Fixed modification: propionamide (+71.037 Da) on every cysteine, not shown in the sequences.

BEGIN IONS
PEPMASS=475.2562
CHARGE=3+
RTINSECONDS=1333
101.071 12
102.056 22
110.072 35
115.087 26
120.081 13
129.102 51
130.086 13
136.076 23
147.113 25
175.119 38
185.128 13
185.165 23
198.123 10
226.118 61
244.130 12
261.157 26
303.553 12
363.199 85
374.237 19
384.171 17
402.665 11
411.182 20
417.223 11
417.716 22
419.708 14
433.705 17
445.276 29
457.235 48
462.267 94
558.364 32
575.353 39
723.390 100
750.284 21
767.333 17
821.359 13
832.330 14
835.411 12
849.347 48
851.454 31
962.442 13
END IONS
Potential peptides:
- HKNEEEVLAINK, probability 99%
Calculated mass: 1422.7467 Da
Mass error: +0.1 ppm
Share of listed intensity explained: 27%
Backbone bonds with an ion: 6 of 11
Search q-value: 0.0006
Taxon: Bos taurus
Measured neutral mass: 1422.747 Da
Fragment annotation:
y(1)+: 147.113
y(2)+: 261.157
y(3)+: 374.237
y(4)+: 445.276
y(5)+: 558.364
b(6)+: 767.333
b(6)++: 384.171
b(7)++: 433.705
y(1)-H2O+: 129.102
y(1)-NH3+: 130.086
y(2)-NH3+: 244.130
immonium E: 102.056
immonium H: 110.072

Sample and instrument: The sample material stems from Bos taurus. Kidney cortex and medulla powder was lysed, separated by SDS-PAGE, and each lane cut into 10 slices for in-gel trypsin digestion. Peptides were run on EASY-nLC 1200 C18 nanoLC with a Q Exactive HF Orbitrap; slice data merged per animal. Sample details: strain: German Holstein; material: kidney cortex and medulla; medium: total mixed ration, 15% crude protein. Protease: trypsin. Run on Q Exactive HF.